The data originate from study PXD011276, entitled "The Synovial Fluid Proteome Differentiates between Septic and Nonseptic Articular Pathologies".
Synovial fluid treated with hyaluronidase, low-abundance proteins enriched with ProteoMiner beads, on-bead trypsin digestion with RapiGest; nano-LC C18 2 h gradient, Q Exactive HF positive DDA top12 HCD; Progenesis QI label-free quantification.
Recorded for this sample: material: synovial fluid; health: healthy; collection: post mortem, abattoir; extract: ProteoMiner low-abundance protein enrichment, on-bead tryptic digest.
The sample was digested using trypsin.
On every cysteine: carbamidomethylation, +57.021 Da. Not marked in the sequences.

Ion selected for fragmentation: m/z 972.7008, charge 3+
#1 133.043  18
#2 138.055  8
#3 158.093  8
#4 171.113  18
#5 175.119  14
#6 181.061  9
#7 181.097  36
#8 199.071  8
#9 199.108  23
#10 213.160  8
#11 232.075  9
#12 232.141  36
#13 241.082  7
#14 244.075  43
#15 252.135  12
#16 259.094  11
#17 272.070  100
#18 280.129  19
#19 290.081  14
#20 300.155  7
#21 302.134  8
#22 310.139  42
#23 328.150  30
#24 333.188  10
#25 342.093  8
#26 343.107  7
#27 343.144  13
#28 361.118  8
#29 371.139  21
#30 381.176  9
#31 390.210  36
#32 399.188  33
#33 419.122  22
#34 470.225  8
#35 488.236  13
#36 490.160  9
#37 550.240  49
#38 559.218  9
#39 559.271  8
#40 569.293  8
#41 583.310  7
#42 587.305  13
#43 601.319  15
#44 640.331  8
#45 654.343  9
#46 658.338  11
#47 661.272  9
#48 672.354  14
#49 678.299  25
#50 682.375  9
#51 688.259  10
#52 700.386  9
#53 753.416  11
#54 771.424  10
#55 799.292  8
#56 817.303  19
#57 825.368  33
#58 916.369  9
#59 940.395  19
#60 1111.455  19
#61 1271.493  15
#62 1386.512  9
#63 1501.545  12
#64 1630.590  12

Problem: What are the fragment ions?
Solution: 175.119 is y1 +R, 232.141 is y2 +G, 333.188 is y3 +T, 390.210 is y4 +G, 550.240 is y5 +C, 678.299 is y6 +Q, 825.368 is y7 +F, 940.395 is y8 +D, 1111.455 is y10 +GN, 1271.493 is y11 +C, 1386.512 is y12 +D, 1501.545 is y13 +D, 1630.590 is y14 +E, 272.070 is b2 +(-17.03)-QC, 371.139 is b3 +V, 158.093 is y1-NH3, 661.272 is y6-NH3, 244.075 is a2, 343.144 is a3, 171.113 is int(PT-CO), 181.097 is int(PT-H2O), 199.108 is int(PT), 232.075 is int(AC), 241.082 is int(EE-H2O), 259.094 is int(EE), 290.081 is int(CE), 302.134 is int(TEA), 310.139 is int(PTE-H2O), 328.150 is int(PTE), 343.107 is int(EAC-H2O), 361.118 is int(EAC), 399.188 is int(PTEA), 419.122 is int(CEE), 490.160 is int(EACE), 559.218 is int(PTEAC), 688.259 is int(PTEACE), 133.043 is immonium C(cam)

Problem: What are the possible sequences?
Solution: (-17.03)-QCVPTEACEEVEDDCGNDFQCGTGR - firm

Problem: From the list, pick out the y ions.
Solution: y1, y2, y3, y4, y5, y6, y7, y8, y10, y11, y12, y13 and y14.